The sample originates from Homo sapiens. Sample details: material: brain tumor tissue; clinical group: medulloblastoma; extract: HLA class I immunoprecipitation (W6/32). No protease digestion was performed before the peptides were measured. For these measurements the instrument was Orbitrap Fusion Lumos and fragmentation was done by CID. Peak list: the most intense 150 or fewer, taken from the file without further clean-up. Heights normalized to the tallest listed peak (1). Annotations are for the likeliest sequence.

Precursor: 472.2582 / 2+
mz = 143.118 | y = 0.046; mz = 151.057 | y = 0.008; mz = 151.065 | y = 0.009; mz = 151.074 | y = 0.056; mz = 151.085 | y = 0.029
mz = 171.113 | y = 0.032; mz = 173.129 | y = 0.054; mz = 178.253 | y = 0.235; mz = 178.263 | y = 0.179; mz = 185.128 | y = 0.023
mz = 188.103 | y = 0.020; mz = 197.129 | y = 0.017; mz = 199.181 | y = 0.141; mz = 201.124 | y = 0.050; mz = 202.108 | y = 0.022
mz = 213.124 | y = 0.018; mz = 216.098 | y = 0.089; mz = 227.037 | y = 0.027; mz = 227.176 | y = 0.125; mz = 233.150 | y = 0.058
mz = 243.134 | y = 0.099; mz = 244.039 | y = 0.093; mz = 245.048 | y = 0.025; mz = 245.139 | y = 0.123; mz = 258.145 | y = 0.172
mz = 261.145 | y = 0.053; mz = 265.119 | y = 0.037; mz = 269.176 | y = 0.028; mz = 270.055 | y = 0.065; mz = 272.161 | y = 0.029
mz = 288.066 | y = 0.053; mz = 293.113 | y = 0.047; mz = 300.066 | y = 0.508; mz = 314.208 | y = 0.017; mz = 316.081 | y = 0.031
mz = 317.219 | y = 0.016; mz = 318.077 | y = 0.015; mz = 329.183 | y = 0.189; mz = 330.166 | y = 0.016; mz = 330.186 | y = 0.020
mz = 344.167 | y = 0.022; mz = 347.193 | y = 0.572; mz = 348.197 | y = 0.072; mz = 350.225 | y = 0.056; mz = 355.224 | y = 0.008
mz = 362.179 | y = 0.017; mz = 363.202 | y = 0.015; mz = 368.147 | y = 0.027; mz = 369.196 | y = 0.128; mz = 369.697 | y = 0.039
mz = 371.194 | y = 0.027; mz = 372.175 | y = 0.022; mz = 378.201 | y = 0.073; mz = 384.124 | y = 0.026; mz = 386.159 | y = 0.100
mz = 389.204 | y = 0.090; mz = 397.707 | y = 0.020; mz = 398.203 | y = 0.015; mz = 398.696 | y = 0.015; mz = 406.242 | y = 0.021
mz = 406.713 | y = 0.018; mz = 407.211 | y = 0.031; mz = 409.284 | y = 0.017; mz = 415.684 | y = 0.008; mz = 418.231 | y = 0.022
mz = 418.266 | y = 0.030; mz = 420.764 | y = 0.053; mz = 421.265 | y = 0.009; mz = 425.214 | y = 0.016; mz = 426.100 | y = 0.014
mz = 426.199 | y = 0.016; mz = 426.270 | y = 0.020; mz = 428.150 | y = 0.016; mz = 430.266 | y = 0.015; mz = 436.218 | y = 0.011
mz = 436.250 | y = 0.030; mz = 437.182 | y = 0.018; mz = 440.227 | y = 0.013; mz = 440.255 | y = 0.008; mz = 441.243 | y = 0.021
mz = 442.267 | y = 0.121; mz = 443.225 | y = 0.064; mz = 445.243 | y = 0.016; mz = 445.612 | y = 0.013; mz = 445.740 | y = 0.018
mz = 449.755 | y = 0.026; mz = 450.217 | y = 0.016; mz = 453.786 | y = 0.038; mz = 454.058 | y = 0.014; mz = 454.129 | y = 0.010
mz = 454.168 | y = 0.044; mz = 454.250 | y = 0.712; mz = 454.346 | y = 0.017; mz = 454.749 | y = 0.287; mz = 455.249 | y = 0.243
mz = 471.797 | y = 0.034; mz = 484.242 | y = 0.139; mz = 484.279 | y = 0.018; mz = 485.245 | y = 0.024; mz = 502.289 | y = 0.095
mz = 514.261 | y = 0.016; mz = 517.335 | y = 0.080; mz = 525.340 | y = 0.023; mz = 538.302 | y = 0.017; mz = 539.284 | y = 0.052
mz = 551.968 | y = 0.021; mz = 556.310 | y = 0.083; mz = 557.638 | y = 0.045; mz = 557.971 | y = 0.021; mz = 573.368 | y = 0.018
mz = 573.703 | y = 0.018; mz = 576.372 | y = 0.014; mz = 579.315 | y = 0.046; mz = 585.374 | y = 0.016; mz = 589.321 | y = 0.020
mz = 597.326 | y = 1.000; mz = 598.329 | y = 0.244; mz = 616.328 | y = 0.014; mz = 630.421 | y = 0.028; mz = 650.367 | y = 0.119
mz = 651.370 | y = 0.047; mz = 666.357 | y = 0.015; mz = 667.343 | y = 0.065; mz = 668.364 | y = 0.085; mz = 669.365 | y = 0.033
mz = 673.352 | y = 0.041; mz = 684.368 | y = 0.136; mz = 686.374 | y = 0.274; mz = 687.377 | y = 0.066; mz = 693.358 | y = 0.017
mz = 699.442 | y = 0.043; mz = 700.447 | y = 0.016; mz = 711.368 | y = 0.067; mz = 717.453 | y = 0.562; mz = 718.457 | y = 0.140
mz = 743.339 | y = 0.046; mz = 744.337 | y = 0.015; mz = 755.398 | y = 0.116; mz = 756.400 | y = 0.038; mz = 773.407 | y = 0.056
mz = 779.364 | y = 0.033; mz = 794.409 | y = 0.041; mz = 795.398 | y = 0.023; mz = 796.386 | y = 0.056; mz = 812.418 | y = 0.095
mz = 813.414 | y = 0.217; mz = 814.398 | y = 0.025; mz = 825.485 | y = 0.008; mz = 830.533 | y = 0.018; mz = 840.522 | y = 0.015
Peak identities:
597.326,b6
347.193,y3
686.374,y6
598.329,b6 M+1
329.183,y3-H2O
258.145,b3
484.242,b5
442.267,y4-H2O
755.398,y7-H2O
812.418,b8
668.364,y6-H2O
348.197,y3 M+1
711.368,b7
687.377,y6 M+1
233.150,y2
773.407,y7
143.118,a2
579.315,b6-H2O
794.409,b8-H2O
756.400,y7-H2O M+1
669.365,y6-H2O M+1
171.113,b2
485.245,b5 M+1
795.398,b8-NH3
589.321,y5
330.186,y3-H2O M+1
693.358,b7-H2O
330.166,y3-NH3
Sequences that fit:
- GLSPEINTL, secure
Elemental formula: C41H70N10O15
Theoretical neutral mass: 942.5022 Da
Intensity explained: 34%
Backbone bonds with an ion: 7 of 8
Organism: Homo sapiens
Precursor neutral mass: 942.502 Da